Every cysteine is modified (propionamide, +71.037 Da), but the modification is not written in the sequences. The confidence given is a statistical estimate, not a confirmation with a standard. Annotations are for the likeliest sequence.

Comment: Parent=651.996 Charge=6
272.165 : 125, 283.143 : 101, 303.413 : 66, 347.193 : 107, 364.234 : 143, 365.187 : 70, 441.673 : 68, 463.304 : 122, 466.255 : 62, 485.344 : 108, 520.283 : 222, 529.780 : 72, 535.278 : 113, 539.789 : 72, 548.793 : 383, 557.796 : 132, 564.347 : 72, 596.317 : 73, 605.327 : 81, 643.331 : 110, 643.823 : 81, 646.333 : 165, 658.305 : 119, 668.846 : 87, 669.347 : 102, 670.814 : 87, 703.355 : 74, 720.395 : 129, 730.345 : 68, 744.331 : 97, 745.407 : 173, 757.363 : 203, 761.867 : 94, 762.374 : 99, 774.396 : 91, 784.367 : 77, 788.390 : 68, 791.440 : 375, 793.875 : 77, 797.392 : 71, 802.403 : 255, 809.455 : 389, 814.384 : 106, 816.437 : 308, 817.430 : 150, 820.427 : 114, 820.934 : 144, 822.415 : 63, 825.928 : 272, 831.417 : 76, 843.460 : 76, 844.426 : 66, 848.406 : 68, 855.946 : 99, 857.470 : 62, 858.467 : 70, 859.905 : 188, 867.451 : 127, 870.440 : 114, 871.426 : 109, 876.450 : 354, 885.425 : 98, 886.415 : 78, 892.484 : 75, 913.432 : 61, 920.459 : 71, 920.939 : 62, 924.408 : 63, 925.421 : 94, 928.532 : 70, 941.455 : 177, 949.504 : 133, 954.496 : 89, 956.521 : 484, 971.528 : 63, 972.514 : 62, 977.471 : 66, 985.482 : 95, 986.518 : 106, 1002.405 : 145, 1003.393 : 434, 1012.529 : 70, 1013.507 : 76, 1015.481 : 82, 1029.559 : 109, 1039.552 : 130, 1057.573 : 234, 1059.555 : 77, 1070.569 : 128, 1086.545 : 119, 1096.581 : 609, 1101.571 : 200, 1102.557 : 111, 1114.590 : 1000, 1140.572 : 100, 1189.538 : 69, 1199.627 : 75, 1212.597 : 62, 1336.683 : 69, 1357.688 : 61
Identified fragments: 485.344 = y4 | 971.528 = y8 | 1086.545 = y9 +D | 1199.627 = y10 +L | 1336.683 = y11 +H | 668.846 = y11²⁺ | 825.928 = y15²⁺ | 876.450 = y16²⁺ +T | 886.415 = b16²⁺ | 954.496 = y8-NH3 | 867.451 = y16-H2O²⁺ | 1059.555 = y20-H2O²⁺ | 920.459 = b9-CH4SO | 977.471 = b18-H2O²⁺ | 669.347 = y11²⁺ 13C
Ranking:
1) ANVM(+15.99)SSQLHSLTHFSDISALTGGTVHLDEDQNPIKK, tentative
Precursor neutral mass: 3905.932 Da

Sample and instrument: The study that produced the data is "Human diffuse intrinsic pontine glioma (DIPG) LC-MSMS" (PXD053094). Sample from Homo sapiens. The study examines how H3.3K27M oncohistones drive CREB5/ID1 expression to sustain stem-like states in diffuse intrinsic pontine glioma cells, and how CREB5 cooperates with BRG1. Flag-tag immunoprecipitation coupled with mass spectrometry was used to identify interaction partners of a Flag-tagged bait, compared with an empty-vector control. The proteins had been digested by trypsin. The instrument in this experiment was Q Exactive HF; ions were fragmented by HCD.